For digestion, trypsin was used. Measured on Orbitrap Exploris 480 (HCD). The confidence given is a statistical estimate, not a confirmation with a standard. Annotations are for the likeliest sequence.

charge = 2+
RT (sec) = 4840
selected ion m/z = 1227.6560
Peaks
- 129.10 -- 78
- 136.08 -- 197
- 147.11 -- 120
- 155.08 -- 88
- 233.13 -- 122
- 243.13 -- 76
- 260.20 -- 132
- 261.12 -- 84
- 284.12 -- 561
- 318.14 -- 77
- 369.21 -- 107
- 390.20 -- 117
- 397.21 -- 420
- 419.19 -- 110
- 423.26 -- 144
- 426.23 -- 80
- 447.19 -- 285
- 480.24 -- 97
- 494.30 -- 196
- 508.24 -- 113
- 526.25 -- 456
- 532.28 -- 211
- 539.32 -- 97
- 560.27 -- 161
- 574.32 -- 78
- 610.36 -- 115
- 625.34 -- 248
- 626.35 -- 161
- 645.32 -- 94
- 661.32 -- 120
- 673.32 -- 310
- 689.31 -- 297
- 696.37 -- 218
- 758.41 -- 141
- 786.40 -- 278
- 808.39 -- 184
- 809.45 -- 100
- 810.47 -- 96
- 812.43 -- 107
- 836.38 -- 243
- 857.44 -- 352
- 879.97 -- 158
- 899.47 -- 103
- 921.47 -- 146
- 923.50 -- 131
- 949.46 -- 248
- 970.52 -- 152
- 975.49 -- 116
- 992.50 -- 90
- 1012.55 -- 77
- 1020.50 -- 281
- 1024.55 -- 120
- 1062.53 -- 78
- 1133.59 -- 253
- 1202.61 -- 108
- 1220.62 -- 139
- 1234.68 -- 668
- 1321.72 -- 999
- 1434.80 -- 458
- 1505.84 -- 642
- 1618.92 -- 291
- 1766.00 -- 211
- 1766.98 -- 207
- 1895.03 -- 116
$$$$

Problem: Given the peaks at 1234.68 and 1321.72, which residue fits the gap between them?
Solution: Peak-to-peak difference 87.04; matches serine (S), residue mass 87.03.

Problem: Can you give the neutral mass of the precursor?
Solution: That works out to 2453.297 Da: (m/z − 1.00728) × 2.

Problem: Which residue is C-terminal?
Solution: K = lysine.

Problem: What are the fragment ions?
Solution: y1-H2O at 129.10 | Y immonium at 136.08 | y1 at 147.11 | int PG at 155.08 | a2 at 233.13 | int EL at 243.13 | y2 at 260.20 | b2 at 261.12 | int PGE at 284.12 | b3 at 318.14 | int AISP at 369.21 | int LEF at 390.20 | int PGEL at 397.21 | a4 at 419.19 | y3 at 423.26 | int PLTN at 426.23 | b4 at 447.19 | y4 at 494.30 | int PGELE at 526.25 | a5 at 532.28 | int PLTNL at 539.32 | b5 at 560.27 | int PLTNLA at 610.36 | y5 at 625.34 | a6 at 661.32 | int PGELEF at 673.32 | b6 at 689.31 | y6 at 696.37 | a7 at 808.39 | b7 at 836.38 | a8 at 921.47 | y8 at 923.50 | b8 at 949.46 | a9 at 992.50 | b9 at 1020.50 | y9 at 1024.55 | b10 at 1133.59 | b11-H2O at 1202.61 | b11 at 1220.62 | y11 at 1234.68 | y12 at 1321.72 | y13 at 1434.80 | y14 at 1505.84 | y15 at 1618.92 | y16 at 1766.00 | y17 at 1895.03

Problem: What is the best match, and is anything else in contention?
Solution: YPGELEFLAISPLTNLAMAYLK [98%]

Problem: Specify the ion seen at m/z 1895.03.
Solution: The peak at m/z 1895.03 comes from y17, that is, the last 17 residues (EFLAISPLTNLAMAYLK), charge 1+.